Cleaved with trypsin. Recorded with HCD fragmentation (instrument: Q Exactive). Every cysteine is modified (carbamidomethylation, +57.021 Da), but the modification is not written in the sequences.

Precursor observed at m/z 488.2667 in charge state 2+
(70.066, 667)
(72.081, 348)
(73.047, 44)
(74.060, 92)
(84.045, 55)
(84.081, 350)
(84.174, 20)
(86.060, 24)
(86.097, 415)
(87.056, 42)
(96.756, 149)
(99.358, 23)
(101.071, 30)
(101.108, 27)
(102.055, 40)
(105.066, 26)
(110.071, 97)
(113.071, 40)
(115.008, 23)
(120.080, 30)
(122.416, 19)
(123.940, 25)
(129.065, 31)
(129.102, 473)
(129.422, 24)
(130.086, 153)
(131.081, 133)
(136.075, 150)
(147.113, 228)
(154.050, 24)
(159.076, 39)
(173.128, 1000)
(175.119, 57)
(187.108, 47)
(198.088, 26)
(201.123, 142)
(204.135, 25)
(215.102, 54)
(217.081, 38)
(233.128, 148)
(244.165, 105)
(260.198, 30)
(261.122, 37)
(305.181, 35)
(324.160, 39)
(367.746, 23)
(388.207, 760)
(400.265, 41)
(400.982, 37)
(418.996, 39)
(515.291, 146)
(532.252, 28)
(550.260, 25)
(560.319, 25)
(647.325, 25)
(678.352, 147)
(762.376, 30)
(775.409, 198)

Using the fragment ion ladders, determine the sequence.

Since the precursor at m/z 488.2667 has charge 2+, its neutral mass is 974.519 Da.

Reading the y ions from the C-terminus, with water plus a proton (19.018) as the start:
y1 147.113: +128.095 = K
y2 244.165: +97.052 = P
y3 400.265: +156.100 = R
y4 515.291: +115.026 = D
y5 678.352: +163.061 = Y
y6 775.409: +97.057 = P
Difference between MH+ and the last y ion: 200.12 = a gap consistent with L/I + S, or T + V

Partial sequence: (200.12 Da)PYDRPK.

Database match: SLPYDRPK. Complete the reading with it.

- SL: calculated 200.116, observed 200.12
Calculated mass 974.519 Da; observed 974.519 Da.

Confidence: 99%
Marked peaks:
70.066,immonium P
84.081,immonium K-17
86.097,immonium L/I
101.108,immonium K
129.102,y1-18
130.086,y1-17
136.075,immonium Y
147.113,y1
173.128,a2
201.123,b2
233.128,internal PY-28
244.165,y2
261.122,internal PY
388.207,y6^2+
400.265,y3
515.291,y4
532.252,internal PYDR
678.352,y5
775.409,y6